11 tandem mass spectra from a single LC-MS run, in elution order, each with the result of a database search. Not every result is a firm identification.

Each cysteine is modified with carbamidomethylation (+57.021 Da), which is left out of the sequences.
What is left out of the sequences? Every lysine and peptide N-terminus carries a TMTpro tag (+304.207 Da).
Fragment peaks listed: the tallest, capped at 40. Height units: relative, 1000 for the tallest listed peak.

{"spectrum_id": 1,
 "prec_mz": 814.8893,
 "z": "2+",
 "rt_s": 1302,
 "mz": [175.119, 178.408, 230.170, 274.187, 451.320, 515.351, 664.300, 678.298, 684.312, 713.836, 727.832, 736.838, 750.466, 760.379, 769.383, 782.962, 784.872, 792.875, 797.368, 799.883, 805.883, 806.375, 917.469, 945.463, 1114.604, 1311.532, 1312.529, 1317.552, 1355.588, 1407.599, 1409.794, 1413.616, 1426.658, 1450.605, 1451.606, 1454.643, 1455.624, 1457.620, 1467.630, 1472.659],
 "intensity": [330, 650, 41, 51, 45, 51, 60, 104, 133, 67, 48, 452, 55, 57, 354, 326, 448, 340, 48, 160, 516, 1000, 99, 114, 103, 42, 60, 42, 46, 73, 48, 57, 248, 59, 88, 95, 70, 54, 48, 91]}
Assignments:
175.12: y1 +R
274.19: y2 +V
684.31: y5 +SYC
945.46: b6
1355.59: b9 +SYC
1454.64: b10 +V
917.47: a6
1426.66: a10
805.88: parent-H2O++
806.38: parent-NH3++
Peptide: TLSGMESYCVR with a sodium ion in place of a proton (+21.982 Da) (unlocalised)
Match confidence: 35%
Close rivals: something else (65%)

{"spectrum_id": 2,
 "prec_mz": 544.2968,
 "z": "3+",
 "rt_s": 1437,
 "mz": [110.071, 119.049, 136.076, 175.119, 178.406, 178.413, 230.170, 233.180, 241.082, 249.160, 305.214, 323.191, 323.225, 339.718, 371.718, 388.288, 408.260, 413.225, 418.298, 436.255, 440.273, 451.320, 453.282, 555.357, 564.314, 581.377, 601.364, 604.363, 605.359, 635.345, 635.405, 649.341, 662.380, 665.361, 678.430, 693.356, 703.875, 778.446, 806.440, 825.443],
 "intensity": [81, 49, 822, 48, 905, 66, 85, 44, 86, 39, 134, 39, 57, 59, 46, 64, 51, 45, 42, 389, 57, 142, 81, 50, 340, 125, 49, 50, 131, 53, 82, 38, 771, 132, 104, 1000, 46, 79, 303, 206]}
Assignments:
451.32: y1 +K
605.36: y3 +D[Dehydrated]G
662.38: y4 +G
825.44: y5 +Y
413.23: y5++
436.26: b1 +M
564.31: b2 +Q
693.36: b3 +E
806.44: b4 +L
408.26: a1
665.36: a3
778.45: a4
136.08: imm Y
305.21: cleaved tag
Peptide: MQELYGD[Dehydrated]GK
Match confidence: 85%
Close rivals: something else (15%)

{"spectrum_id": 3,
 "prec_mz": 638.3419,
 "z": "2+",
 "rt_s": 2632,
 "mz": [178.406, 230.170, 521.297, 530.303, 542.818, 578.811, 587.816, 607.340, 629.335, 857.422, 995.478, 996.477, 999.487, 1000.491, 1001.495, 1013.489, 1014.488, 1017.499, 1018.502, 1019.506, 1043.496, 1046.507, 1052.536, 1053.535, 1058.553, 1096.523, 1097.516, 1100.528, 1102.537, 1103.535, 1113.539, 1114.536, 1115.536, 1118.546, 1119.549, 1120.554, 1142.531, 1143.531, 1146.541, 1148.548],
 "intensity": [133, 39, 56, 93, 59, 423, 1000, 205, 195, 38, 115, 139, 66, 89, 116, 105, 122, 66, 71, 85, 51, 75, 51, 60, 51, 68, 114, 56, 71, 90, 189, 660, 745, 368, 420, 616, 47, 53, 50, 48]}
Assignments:
857.42: y8
629.34: parent-H2O++
Peptide: NSLLSLSDT with a sodium ion in place of a proton (+21.982 Da); the site is not settled
Match confidence: 35%
Close rivals: something else (65%)

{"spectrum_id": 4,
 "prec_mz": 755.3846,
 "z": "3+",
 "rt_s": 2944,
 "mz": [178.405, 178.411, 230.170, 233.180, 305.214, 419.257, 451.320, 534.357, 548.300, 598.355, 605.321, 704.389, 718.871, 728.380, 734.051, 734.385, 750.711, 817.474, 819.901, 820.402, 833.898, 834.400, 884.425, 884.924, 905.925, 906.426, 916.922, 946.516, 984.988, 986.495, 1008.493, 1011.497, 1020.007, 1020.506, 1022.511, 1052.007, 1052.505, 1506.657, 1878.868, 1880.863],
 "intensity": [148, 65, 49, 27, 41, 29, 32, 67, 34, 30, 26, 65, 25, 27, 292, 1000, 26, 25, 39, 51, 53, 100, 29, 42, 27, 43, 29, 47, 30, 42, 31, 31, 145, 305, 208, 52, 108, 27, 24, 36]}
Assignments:
451.32: y1 +K
598.36: y2 +M[Oxidation]
419.26: b1 +N
548.30: b2 +E
605.32: b3 +G
704.39: b4 +V
817.47: b5 +I
946.52: b6 +E
534.36: y2-CH4SO
1008.49: y6-CH4SO
734.05: parent-CH4SO+++
305.21: cleaved tag
Peptide: NEGVIEFVSYSDM[Oxidation]K and a sodium ion in place of a proton (+21.982 Da), position not fixed by the fragments
Match confidence: 40%
Close rivals: something else (60%)

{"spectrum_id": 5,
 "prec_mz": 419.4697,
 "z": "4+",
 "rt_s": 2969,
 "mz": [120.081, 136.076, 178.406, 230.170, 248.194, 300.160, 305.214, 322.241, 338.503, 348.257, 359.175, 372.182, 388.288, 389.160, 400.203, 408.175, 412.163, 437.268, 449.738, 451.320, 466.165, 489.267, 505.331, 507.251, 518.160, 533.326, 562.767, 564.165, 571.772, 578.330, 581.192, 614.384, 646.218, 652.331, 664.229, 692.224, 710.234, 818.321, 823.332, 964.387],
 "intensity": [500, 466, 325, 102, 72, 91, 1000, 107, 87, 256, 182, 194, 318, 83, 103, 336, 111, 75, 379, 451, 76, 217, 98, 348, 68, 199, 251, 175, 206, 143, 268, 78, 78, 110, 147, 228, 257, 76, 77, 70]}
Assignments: none
Peptide: no peptide assigned

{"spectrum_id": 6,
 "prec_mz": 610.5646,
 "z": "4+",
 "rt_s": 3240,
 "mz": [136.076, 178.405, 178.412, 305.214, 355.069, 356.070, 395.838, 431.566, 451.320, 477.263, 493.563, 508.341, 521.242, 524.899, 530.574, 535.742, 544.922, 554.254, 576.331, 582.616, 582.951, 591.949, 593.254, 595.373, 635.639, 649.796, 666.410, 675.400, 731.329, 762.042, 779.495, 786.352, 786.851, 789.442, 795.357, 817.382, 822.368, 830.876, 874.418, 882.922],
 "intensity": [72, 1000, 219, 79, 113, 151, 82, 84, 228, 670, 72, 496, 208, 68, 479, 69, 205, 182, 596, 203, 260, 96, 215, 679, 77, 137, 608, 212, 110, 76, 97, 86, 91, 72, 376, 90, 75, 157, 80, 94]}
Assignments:
451.32: y1 +K
508.34: y2 +G
595.37: y3 +S
666.41: y4 +A
779.50: y5 +L
882.92: y13++
477.26: b2 +GD
576.33: b3 +V
675.40: b4 +V
789.44: b5 +N
817.38: y12-NH3++
874.42: y13-NH3++
136.08: imm Y
305.21: cleaved tag
Peptide: GDVVNQDDLYQALASGK + a calcium ion in place of two protons (+37.947 Da) (site open)
Match confidence: 90%

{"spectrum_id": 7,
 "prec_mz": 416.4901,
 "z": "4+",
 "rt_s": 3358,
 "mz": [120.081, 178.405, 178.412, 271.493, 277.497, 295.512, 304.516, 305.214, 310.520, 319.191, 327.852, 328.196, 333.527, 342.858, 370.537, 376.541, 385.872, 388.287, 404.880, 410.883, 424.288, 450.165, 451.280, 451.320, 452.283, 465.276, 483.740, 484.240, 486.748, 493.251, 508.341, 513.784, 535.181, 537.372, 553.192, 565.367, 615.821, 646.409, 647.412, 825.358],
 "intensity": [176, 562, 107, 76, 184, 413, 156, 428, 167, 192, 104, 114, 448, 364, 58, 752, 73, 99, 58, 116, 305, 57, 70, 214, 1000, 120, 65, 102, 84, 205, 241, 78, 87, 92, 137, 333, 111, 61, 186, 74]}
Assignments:
451.32: y1 +K
508.34: y2 +G
493.25: y6++
452.28: b1 +F
565.37: b2 +I
484.24: y6-H2O++
424.29: a1
537.37: a2
535.18: internal-PVNE[Cation:Ca]G
120.08: imm F
305.21: cleaved tag
Peptide: FILPVNEGK with a calcium ion in place of two protons (+37.947 Da) (unlocalised)
Match confidence: 90%

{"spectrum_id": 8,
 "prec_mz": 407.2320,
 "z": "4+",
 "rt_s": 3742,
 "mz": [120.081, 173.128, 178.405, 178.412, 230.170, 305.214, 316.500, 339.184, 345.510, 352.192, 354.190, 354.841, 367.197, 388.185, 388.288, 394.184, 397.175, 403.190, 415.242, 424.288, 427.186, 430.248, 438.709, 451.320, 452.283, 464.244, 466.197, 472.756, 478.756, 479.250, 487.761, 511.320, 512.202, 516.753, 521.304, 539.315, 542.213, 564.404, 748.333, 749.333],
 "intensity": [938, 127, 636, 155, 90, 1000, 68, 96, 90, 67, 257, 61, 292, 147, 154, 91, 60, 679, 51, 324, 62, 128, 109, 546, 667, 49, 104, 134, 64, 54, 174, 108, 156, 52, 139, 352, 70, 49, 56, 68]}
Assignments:
451.32: y1 +K
564.40: y2 +L
487.76: y6++
452.28: b1 +F
539.32: b2 +S
478.76: y6-H2O++
479.25: y6-NH3++
521.30: b2-H2O
424.29: a1
511.32: a2
120.08: imm F
305.21: cleaved tag
Peptide: FSLDAVSLK + a calcium ion in place of two protons (+37.947 Da) (site open)
Match confidence: 90%

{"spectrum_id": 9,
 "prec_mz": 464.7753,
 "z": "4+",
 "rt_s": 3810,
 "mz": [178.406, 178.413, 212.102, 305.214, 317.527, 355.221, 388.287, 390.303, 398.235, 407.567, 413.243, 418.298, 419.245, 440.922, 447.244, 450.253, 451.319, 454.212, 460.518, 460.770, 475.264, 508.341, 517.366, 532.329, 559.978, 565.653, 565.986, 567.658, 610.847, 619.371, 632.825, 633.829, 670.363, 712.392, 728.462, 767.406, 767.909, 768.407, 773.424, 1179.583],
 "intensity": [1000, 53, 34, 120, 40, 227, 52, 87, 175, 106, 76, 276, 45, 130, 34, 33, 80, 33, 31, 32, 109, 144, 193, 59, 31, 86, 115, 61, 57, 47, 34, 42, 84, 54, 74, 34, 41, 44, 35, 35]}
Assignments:
451.32: y1 +K
508.34: y2 +G
670.36: y9++
418.30: b1 +I
517.37: b2 +V
728.46: b4 +PN
619.37: y3-NH3
390.30: a1
460.52: parent-NH3++++
305.21: cleaved tag
460.77: parent-NH3++++ isotope
Peptide: IVPNVLLEQGK with a calcium ion in place of two protons (+37.947 Da) (unlocalised)
Match confidence: 90%

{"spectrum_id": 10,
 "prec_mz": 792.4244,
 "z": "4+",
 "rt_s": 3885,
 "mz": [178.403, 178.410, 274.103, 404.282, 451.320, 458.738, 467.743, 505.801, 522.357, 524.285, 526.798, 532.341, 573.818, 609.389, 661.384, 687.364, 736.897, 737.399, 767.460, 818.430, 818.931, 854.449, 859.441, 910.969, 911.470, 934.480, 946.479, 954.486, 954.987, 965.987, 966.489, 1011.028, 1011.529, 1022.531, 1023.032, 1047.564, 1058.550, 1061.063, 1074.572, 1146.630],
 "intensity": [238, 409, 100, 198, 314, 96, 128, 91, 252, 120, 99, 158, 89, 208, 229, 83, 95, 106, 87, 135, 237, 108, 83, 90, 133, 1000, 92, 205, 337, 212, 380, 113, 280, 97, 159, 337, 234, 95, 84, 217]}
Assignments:
451.32: y1 +K
522.36: y2 +A
609.39: y3 +S
767.46: y5 +GT
526.80: y8++ +PTS
687.36: y11++ +D[Cation:Na]LA
736.90: y12++ +V
818.43: y13++ +Y
910.97: y15++ +NA
954.49: y16++ +S
1011.03: y17++ +I
404.28: b1 +V
532.34: b2 +Q
661.38: b3 +E
934.48: b6 +TGD
1047.56: b7 +I
1146.63: b8 +V
274.10: internal-TGD
737.40: y12++ isotope
818.93: y13++ isotope
911.47: y15++ isotope
954.99: y16++ isotope
Peptide: VQETGDIVISNAYVDLAPTSGTSAK and a sodium ion in place of a proton (+21.982 Da), position not fixed by the fragments
Match confidence: 90%

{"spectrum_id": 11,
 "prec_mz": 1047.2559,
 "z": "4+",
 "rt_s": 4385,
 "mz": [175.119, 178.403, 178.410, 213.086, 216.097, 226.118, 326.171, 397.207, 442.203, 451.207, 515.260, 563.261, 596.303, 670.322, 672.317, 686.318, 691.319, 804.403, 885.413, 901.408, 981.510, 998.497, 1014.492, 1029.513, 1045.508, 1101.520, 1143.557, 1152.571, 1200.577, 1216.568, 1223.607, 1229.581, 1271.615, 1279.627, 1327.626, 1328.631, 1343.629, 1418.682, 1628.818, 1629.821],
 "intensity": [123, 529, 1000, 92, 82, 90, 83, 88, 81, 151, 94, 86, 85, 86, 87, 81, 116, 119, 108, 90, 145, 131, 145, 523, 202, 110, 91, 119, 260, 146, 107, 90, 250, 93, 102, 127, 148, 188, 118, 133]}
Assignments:
175.12: y1 +R
563.26: y4 +EQM
691.32: y5 +Q
804.40: y6 +L
1029.51: y8 +PQ
515.26: y8++
1143.56: y9 +N
1200.58: y10 +G
1271.62: y11 +A
1418.68: y12 +F
1628.82: y14 +PL
686.32: b3 +SMM[Dioxidation]
901.41: b5 +QS
1014.49: b6 +L
1101.52: b7 +S
1229.58: b8 +Q
1343.63: b9 +N
213.09: internal-PD
216.10: internal-QS
226.12: internal-PQ
326.17: internal-PDL
397.21: internal-PDLA
596.30: internal-PQLQE
1629.82: y14 isotope
Peptide: SMM[Dioxidation]QSLSQNPDLAAQM[Oxidation]MLNNPLFAGNPQLQEQMR
Match confidence: 15%
Close rivals: SMM[Dioxidation]QSLSQNPDLAAQMM[Oxidation]LNNPLFAGNPQLQEQMR (15%); SM[Dioxidation]MQSLSQNPDLAAQM[Oxidation]MLNNPLFAGNPQLQEQMR (10%); something else (60%)
Too few site-determining ions to place the modification firmly.

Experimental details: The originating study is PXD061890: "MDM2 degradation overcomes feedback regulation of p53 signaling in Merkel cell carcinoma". Source organism: Homo sapiens. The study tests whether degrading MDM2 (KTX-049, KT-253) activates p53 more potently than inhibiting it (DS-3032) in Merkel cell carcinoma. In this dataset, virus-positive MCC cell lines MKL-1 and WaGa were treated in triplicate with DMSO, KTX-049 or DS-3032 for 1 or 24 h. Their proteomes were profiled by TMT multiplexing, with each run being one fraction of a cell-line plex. Protein digestion was performed with trypsin. Fragment spectra were generated by HCD and measured on Orbitrap Fusion Lumos.